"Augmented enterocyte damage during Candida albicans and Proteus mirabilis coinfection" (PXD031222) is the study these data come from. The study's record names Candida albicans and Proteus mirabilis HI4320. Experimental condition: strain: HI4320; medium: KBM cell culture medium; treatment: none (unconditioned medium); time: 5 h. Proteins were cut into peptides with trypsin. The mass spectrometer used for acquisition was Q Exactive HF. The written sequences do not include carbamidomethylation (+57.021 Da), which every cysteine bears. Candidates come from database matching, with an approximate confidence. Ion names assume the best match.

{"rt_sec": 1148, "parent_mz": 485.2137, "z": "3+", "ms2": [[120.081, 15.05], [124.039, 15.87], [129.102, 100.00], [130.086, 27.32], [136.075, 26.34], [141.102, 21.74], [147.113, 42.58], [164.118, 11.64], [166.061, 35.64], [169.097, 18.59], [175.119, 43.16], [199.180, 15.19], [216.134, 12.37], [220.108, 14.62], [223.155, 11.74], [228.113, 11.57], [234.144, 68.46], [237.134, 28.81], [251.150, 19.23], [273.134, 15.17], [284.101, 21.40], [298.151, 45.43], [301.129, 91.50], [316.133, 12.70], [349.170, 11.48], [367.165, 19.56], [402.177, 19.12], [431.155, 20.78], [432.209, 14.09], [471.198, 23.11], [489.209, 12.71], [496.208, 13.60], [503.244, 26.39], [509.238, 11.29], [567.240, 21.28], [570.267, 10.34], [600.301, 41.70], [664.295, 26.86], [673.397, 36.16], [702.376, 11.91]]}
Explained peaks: 129.102: y1-H2O; 130.086: y1-NH3; 136.075: immonium Y; 141.102: internal-PA-CO; 147.113: y1; 169.097: internal-PA; 216.134: y2-H2O; 234.144: y2; 273.134: a2; 301.129: b2; 316.133: internal-PAM[Oxidation]; 349.170: y3; 402.177: b3; 432.209: y4-CH4SO; 471.198: b4-H2O; 489.209: b4; 496.208: y4; 503.244: y5-CH4SO; 567.240: y5; 570.267: b5-H2O; 600.301: y6-CH4SO; 664.295: y6
Peptide call: YHTSVSDPAM[Oxidation]DSK, 0.99
Elemental formula: C60H92N16O24S
Calculated monoisotopic mass: 1452.6191 Da
Mass error: +0.1 ppm
Bonds covered: 9 of 12
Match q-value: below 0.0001
Protein: 2-oxoglutarate dehydrogenase E1 component (sucA, B4ESQ9)
Residues: 75-87
Taxon: Proteus mirabilis
Observed mass: 1452.619 Da